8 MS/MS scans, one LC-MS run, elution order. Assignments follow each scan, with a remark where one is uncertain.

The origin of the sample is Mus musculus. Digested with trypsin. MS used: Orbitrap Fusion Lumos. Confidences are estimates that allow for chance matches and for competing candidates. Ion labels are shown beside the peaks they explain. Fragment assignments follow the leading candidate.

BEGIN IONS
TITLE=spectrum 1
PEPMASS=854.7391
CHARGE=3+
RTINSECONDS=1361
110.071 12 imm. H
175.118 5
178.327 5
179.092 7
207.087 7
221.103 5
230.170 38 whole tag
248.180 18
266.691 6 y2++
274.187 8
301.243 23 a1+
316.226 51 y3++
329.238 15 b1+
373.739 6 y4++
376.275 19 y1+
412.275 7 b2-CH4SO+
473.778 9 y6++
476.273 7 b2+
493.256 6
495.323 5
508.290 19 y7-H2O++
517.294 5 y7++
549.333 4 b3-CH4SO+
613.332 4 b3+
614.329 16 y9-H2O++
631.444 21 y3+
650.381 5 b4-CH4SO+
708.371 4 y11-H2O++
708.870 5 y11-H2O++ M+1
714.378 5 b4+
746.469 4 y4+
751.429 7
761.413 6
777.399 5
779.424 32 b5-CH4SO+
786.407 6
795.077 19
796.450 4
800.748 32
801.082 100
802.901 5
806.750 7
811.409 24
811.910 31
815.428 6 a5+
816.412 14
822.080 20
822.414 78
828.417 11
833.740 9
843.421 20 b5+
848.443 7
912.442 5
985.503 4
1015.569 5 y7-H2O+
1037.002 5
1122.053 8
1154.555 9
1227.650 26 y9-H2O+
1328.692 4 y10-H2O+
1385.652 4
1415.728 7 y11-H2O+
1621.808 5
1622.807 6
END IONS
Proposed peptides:
1) [+229.1629]-VM[+15.9949]HTQ[+0.9840]C[+45.9877]HSTPDSAEDVRK[+229.1629] [85%]
2) something unlisted [15%]
PTMs: a TMT 6/10/11-plex tag on the N-terminus, oxidation on M2, deamidation on Q5, methylthio (MMTS) blocking on C6 and a TMT 6/10/11-plex tag on K18 | Bond coverage: 11 of 17

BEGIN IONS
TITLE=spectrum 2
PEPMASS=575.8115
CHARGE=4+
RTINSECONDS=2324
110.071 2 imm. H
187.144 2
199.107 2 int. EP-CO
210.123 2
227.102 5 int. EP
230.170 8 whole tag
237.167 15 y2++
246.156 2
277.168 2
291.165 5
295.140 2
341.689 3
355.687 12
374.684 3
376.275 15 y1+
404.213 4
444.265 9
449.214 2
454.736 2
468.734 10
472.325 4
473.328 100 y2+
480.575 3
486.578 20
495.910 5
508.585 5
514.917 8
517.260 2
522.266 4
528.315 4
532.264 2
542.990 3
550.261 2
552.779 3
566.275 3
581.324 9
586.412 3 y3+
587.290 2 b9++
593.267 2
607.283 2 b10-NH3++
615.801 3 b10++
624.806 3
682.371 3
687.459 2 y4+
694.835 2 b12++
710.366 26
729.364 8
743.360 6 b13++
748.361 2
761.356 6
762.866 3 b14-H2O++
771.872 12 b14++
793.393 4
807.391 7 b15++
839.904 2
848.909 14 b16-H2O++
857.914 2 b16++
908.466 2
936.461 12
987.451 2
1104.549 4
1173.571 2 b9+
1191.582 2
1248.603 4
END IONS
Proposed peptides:
1) [+229.1629]-VN[-17.0265]HEPEPASGASPGATIPK[+229.1629] [65%]
2) something unlisted [35%]

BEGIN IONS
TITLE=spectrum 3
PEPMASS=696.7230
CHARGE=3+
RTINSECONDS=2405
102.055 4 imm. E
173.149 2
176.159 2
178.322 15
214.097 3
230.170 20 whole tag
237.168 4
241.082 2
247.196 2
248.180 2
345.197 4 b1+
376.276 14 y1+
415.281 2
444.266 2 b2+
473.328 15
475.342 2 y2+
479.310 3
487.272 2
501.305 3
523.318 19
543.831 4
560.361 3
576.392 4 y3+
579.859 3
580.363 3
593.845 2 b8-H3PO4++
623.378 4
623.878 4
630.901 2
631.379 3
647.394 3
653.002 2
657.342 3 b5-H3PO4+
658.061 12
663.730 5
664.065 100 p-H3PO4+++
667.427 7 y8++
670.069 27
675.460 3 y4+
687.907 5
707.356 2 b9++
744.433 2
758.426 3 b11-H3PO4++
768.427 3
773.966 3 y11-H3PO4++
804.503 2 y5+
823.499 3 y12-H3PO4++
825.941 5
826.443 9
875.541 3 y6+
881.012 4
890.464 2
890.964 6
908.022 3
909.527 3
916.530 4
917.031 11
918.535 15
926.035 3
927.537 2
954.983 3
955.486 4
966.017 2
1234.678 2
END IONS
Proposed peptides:
1) [+229.1629]-N[+0.9840]VS[+79.9663]GSTK[+229.1629]AEVTVK[+229.1629] [90%]
PTMs: a TMT 6/10/11-plex tag on the N-terminus, deamidation on N1, phosphorylation on S3, a TMT 6/10/11-plex tag on K7 and a TMT 6/10/11-plex tag on K13 | Bond coverage: 9 of 12

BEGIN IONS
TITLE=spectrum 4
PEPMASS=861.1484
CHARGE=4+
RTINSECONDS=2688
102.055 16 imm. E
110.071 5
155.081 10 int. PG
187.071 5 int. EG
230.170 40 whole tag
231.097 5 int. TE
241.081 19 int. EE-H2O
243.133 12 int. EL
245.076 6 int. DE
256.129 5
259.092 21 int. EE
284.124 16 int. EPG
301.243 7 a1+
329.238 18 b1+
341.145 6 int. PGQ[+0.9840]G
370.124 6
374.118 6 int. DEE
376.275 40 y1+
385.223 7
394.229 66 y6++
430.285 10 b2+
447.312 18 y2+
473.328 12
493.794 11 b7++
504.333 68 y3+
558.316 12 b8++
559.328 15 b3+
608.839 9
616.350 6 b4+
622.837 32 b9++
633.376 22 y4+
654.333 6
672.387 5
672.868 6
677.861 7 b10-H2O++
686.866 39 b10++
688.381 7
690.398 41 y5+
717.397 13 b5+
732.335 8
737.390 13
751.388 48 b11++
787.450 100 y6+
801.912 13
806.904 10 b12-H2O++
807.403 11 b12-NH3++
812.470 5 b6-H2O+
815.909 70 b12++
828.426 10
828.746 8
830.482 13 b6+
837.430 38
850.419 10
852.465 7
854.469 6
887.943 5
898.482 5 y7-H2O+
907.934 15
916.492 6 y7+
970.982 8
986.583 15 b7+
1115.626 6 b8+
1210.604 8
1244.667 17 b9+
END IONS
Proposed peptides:
1) [+229.1629]-VTEGTIREEQEEC[+45.9877]DEELEEEPGQ[+0.9840]GAK[+229.1629] with an M+2 precursor [90%]
PTMs: a TMT 6/10/11-plex tag on the N-terminus, methylthio (MMTS) blocking on C13, deamidation on Q23 and a TMT 6/10/11-plex tag on K26 | Bond coverage: 19 of 25

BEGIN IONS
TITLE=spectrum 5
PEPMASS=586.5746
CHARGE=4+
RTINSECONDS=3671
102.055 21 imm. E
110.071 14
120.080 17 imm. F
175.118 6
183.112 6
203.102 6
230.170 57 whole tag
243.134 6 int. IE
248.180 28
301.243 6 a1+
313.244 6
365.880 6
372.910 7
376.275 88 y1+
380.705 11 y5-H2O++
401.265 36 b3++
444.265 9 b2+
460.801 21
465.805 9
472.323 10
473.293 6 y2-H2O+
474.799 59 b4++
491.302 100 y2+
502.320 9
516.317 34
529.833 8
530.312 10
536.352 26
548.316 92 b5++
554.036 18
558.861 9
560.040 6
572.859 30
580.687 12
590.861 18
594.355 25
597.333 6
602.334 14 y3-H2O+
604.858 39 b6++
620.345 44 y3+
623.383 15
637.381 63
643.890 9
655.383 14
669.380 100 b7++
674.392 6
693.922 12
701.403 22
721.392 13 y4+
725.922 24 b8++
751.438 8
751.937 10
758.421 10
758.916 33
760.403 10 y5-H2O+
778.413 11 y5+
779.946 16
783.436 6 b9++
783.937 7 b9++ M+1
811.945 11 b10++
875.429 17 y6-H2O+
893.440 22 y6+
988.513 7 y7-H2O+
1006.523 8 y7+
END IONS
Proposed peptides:
1) [+229.1629]-VDK[+229.1629]FM[+15.9949]IELDGTEN[+0.9840]K[+229.1629] [99%]
PTMs: a TMT 6/10/11-plex tag on the N-terminus, a TMT 6/10/11-plex tag on K3, oxidation on M5, deamidation on N13 and a TMT 6/10/11-plex tag on K14 | Bond coverage: 12 of 13 | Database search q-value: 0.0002

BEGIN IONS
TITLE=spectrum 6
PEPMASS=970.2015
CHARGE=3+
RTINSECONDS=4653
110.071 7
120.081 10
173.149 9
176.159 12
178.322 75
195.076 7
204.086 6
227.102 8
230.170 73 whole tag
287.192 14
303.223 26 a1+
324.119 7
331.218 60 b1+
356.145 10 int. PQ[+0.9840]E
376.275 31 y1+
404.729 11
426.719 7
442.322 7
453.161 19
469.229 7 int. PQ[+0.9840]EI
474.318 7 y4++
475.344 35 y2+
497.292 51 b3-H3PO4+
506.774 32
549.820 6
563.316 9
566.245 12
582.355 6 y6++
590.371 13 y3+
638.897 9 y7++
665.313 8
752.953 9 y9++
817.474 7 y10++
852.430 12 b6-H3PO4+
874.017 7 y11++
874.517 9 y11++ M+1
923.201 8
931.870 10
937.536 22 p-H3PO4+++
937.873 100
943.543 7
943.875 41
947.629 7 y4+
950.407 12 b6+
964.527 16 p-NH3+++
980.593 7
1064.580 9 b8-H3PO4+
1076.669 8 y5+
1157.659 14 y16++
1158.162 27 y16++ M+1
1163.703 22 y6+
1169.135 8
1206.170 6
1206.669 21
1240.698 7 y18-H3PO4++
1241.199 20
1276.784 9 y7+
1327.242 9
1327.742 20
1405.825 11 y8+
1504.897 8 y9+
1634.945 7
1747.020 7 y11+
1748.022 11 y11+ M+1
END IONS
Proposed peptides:
1) [+229.1629]-TPS[+79.9663]PQ[+0.9840]EIVLEVELSEK[+229.1629]DVK[+229.1629] [90%]
PTMs: a TMT 6/10/11-plex tag on the N-terminus, phosphorylation on S3, deamidation on Q5, a TMT 6/10/11-plex tag on K16 and a TMT 6/10/11-plex tag on K19 | Bond coverage: 14 of 18

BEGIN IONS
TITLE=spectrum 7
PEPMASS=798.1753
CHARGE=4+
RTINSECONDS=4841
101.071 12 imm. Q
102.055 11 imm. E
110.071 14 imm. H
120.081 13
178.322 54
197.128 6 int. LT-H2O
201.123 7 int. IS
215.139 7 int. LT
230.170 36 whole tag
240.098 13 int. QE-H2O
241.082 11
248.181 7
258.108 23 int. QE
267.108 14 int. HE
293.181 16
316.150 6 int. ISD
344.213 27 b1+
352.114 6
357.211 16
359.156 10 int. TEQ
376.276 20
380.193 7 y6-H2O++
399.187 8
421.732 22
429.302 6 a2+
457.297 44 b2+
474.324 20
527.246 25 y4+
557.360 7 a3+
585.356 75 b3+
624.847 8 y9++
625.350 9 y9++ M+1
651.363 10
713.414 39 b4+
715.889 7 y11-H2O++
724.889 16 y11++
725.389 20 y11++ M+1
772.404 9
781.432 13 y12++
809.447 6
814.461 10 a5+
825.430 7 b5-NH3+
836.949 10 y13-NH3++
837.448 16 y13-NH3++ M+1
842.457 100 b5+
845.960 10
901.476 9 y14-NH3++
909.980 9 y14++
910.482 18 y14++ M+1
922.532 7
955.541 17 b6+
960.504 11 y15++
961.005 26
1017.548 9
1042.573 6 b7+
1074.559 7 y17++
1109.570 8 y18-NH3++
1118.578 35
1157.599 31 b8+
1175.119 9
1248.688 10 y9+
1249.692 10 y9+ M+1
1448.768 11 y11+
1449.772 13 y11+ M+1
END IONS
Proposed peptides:
1) [+229.1629]-NLQQEISDLTEQIAEGGK[+229.1629]HIHELE [99%]
PTMs: a TMT 6/10/11-plex tag on the N-terminus and a TMT 6/10/11-plex tag on K18 | Bond coverage: 14 of 23 | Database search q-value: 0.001 | Cleavage: one end was not made by the enzyme

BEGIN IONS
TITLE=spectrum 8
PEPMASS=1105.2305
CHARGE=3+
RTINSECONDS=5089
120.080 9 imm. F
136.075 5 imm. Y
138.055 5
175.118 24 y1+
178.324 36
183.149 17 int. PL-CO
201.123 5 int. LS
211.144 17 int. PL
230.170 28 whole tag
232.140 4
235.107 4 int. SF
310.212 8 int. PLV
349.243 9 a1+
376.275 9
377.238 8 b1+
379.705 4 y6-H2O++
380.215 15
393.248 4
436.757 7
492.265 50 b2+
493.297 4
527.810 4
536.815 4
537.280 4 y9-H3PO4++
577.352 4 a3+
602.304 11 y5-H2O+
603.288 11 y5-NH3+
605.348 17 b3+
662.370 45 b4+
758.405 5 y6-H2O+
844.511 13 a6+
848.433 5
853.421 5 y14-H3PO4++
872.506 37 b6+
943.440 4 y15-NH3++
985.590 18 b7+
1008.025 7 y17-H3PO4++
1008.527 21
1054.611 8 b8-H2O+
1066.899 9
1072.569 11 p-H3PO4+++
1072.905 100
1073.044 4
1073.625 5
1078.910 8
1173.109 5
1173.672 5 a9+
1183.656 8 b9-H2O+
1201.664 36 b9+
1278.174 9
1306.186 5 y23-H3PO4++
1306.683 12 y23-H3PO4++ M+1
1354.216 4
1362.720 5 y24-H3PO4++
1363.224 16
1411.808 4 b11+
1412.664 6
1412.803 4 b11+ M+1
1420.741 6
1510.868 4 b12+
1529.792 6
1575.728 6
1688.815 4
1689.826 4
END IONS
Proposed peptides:
1) [+229.1629]-FDLGPLLSEPLVLYNQNLS[+79.9663]N[+0.9840]RPSFNR [40%]
2) [+229.1629]-FDLGPLLSEPLVLYN[+0.9840]QNLS[+79.9663]NRPSFNR [25%]
3) [+229.1629]-FDLGPLLSEPLVLYNQN[+0.9840]LS[+79.9663]NRPSFNR [15%]
4) [+229.1629]-FDLGPLLSEPLVLYNQ[+0.9840]NLS[+79.9663]NRPSFNR [5%]
5) something unlisted [15%]